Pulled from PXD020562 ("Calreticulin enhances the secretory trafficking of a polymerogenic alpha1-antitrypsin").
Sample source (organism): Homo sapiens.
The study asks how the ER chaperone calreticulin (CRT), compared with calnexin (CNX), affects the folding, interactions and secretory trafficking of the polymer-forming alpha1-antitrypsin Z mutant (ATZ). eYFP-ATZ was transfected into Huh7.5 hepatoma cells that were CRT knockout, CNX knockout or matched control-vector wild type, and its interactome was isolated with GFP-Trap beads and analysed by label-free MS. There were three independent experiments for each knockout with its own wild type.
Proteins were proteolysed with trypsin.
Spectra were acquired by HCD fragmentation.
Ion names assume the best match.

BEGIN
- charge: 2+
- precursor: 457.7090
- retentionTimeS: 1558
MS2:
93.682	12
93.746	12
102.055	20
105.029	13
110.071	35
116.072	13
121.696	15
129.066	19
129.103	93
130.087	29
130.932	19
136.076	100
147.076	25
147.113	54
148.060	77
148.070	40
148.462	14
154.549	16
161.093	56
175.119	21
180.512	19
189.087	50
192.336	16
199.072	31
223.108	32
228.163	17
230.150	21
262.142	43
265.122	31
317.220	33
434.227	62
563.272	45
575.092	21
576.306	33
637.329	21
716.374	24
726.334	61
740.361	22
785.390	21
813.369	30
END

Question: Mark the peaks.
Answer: 147.113 y1, 262.142 y2, 434.227 y4, 563.272 y5, 726.334 y6, 813.369 y7, 189.087 b2, 129.103 y1-18, 130.087 y1-17, 161.093 a2, 102.055 imm(E), 136.076 imm(Y)

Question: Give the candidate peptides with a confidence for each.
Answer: TSYETADK, probability 99%

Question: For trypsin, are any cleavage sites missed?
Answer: It has none.

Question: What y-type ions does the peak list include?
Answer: y1, y2, y4, y5, y6 and y7.

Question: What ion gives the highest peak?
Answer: m/z 136.076 is imm(Y): the immonium ion of tyrosine.

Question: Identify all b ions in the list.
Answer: b2.